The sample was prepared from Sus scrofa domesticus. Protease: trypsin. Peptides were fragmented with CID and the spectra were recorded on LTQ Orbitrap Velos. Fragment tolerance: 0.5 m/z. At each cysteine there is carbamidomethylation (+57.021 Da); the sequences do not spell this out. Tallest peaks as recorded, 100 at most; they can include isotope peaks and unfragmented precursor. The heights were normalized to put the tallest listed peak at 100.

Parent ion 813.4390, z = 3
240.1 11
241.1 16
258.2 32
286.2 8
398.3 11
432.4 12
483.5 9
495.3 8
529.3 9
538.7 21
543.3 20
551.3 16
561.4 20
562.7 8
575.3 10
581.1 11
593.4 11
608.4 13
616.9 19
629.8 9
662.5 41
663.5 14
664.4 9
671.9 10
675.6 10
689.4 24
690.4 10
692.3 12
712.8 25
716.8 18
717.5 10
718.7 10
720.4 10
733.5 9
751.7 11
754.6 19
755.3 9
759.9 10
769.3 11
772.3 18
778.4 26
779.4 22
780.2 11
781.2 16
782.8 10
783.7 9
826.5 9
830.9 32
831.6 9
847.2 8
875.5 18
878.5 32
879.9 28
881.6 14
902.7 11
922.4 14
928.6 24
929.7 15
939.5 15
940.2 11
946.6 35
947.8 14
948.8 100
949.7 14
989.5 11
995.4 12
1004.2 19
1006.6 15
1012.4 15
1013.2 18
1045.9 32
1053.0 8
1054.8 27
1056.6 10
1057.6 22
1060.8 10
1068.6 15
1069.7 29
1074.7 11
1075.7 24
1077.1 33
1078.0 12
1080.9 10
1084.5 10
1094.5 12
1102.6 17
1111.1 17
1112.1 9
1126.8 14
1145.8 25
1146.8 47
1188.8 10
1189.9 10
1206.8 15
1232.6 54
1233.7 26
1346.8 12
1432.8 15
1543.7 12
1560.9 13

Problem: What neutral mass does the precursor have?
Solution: Using (m/z − 1.00728) × 3, the mass is 2437.295 Da.

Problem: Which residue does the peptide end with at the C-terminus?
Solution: Lysine, K.

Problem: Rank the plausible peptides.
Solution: WVEKHVVQSISAQQEKETIAK - 99%

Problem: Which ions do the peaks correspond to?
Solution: 258.2 -> a2 | 286.2 -> b2 | 432.4 -> y4 | 543.3 -> b4 | 561.4 -> y5 | 616.9 -> y11^2+ | 662.5 -> b5-H2O | 663.5 -> b5-H2O M+1 | 689.4 -> y6 | 690.4 -> y6 M+1 | 716.8 -> y13^2+ | 781.2 -> y14^2+ | 830.9 -> y15^2+ | 875.5 -> b15^2+ | 878.5 -> b7 | 928.6 -> y8-H2O | 929.7 -> y8-H2O M+1 | 939.5 -> b16^2+ or y17-H2O^2+ | 946.6 -> y8 | 947.8 -> y8 M+1 | 948.8 -> y17^2+ | 989.5 -> b8-NH3 | 1006.6 -> b8 | 1054.8 -> b18^2+ | 1056.6 -> y9-H2O | 1074.7 -> y9 | 1077.1 -> y19^2+ | 1111.1 -> b19^2+ | 1126.8 -> y20^2+ | 1146.8 -> b20^2+ | 1232.6 -> y11 | 1233.7 -> y11 M+1 | 1432.8 -> y13

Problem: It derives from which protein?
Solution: ATP synthase subunit b (A0A4X1TA12), residues 256 to 276; the same sequence is also encoded elsewhere (other genes: 1).

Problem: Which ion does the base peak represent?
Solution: m/z: 948.8 | Ion: y17^2+ | Description: the last 17 residues (HVVQSISAQQEKETIAK), charge 2+

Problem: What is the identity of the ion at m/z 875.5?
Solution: m/z 875.5, ion b15^2+, the first 15 residues (WVEKHVVQSISAQQE), charge 2+.